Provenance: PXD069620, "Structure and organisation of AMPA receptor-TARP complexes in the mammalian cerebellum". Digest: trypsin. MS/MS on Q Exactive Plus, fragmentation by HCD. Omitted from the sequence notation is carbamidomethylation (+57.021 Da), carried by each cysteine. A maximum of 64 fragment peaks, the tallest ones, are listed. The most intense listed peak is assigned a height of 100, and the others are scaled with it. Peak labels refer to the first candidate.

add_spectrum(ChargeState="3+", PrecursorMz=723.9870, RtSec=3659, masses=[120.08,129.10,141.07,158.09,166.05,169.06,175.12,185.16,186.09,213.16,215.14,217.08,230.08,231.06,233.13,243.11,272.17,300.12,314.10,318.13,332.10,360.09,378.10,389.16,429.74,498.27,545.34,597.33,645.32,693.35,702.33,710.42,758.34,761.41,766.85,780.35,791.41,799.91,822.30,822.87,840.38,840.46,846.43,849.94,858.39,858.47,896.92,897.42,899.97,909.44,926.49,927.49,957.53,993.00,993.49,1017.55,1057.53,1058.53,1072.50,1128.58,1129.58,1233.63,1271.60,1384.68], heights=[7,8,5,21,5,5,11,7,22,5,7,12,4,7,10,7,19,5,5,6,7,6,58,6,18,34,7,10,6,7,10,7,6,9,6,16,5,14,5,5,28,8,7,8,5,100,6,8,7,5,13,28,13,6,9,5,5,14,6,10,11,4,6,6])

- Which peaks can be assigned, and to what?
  [(175.12, "y1 +R"), (545.34, "y4 +LKE"), (761.41, "y6 +SE"), (858.47, "y7 +P"), (429.74, "y7^2"), (957.53, "y8 +V"), (1128.58, "y10 +GN"), (702.33, "y12^2 +DC"), (766.85, "y13^2 +E"), (840.38, "y14^2 +F"), (896.92, "y15^2 +I"), (231.06, "b2 +DD"), (378.10, "b3 +M[Oxidation]"), (158.09, "y1-NH3"), (840.46, "y7-H2O"), (1271.60, "y11-NH3"), (758.34, "y13-NH3^2"), (314.10, "b3-CH4SO"), (360.09, "b3-H2O"), (217.08, "internal SE"), (332.10, "internal CGN"), (120.08, "imm F"), (897.42, "y15^2 isotope"), (1129.58, "y10 isotope")]

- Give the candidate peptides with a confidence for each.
  DDM[Oxidation]IFEDCGNVPSELKER (99%)

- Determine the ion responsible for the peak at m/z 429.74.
  m/z 429.74 is y7^2: the last 7 residues (PSELKER), charge 2+.